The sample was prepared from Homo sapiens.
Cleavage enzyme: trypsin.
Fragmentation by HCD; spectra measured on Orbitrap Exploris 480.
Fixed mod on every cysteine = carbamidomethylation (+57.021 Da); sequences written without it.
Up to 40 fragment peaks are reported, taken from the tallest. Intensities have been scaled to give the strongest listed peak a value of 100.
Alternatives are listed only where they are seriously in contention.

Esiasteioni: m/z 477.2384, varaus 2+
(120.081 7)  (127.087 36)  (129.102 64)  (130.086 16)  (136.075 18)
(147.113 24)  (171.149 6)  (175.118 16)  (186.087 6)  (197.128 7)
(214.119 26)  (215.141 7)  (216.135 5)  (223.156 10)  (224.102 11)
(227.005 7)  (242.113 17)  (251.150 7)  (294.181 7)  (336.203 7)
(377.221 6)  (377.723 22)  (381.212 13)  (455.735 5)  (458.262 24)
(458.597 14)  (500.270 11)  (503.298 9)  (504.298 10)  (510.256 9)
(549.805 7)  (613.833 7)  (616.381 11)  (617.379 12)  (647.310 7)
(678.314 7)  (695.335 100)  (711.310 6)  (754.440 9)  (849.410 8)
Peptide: SK[Carbamyl]GQESFK - uncertain / [Carbamyl]-SKGQESFK - uncertain
Taxon: Homo sapiens
Precursor neutral mass: 952.462 Da
Identified fragments, taking the likeliest candidate: 695.34 (y6+), 129.10 (y1-H2O+), 147.11 (y1+), 242.11 (b2-NH3+), 130.09 (y1-NH3+), 381.21 (y3+), 510.26 (y4+), 849.41 (y7-NH3+), 294.18 (y2+), 120.08 (imm F), 678.31 (y6-NH3+)